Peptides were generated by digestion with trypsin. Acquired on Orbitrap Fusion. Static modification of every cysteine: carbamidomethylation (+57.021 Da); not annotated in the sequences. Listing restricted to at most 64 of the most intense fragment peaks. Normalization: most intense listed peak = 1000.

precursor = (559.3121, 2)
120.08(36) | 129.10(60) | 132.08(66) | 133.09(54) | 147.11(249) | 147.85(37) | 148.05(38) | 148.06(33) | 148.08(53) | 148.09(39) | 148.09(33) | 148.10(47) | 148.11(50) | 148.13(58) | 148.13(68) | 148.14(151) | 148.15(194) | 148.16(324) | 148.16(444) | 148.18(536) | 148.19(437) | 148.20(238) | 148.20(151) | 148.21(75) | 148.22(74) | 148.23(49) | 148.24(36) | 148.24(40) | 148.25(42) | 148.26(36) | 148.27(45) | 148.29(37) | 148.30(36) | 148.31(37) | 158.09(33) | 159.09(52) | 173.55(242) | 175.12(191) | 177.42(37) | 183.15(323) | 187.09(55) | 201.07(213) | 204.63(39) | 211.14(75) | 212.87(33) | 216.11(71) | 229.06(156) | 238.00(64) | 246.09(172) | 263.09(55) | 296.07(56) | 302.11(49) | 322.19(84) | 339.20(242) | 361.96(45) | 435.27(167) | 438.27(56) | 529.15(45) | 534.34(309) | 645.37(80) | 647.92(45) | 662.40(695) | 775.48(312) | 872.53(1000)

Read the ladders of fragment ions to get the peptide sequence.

For precursor m/z 559.3121 and charge 2+: neutral mass 1116.610 Da.

y series, reading in from the C-terminus, initial value water plus a proton (19.018):
y1 175.12: +156.10 = R
y2 322.19: +147.07 = F
y3 435.27: +113.08 = L/I
y4 534.34: +99.07 = V
y5 662.40: +128.06 = Q
y6 775.48: +113.08 = L/I
y7 872.53: +97.05 = P
Subtracting the last y ion from MH+: 245.09 = a gap consistent with M + N

These steps get as far as [245.09]PLQVLFR, leaving the gaps open. L is written for L/I.

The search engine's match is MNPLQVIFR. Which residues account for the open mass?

MN weighs 245.083, for the gap of 245.09.
The peptide's calculated mass is 1116.611 Da.

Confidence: secure, 99%
Annotation: imm(F) 120.08 | y1-NH3 158.09 | y1 175.12 | b2-NH3 229.06 | b2 246.09 | y2 322.19 | int(PLQ) 339.20 | y3 435.27 | int(PLQV) 438.27 | y4 534.34 | y5-NH3 645.37 | y5 662.40 | y6 775.48 | y7 872.53